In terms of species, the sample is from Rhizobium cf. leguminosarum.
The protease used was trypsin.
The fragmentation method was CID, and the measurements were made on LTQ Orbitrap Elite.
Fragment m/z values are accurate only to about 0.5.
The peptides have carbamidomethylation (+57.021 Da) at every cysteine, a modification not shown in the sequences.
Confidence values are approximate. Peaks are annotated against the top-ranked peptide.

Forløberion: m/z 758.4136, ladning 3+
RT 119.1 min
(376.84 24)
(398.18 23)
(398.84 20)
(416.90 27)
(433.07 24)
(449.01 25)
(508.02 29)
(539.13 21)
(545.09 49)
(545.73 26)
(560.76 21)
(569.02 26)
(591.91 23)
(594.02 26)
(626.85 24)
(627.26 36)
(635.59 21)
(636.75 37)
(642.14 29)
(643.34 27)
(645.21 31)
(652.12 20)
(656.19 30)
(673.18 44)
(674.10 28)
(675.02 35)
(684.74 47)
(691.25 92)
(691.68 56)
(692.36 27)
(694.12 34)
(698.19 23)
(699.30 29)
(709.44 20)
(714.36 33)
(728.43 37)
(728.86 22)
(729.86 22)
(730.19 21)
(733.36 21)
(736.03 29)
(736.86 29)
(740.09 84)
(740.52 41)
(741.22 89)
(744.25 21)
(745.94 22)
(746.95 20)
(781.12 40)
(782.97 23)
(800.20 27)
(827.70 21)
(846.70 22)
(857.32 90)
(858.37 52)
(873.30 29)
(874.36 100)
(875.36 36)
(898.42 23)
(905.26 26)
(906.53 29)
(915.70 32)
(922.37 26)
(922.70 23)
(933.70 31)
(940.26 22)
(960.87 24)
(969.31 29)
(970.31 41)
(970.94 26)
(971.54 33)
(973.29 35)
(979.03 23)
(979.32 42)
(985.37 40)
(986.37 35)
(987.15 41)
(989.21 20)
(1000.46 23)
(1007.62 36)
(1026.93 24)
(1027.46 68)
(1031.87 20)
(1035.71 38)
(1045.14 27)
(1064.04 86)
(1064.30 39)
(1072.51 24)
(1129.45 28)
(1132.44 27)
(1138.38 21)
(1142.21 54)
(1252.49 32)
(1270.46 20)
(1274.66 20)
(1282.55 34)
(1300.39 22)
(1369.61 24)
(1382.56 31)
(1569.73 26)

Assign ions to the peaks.
545.09 → y5
874.36 → y8
973.29 → y9
652.12 → y13^2+
673.18 → b6
744.25 → b7
970.31 → b9
800.20 → b16^2+
922.37 → b18^2+
979.03 → b19^2+
1007.62 → b20^2+
1064.04 → b21^2+
691.25 → b14-18^2+
857.32 → b8 or y17^2+
875.36 → y8 isotope

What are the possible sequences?
AMLEDIAILTAGTVISEDLGIK
ID confidence: firm

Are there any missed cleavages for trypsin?
Missed sites: 0.

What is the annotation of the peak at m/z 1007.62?
The identity of the m/z 1007.62 peak is b20^2+: the first 20 residues (AMLEDIAILTAGTVISEDLG), charge 2+.

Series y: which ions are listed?
y5, y8, y9 and y13.

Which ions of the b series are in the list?
b6, b7, b9, b16, b18, b19, b20 and b21.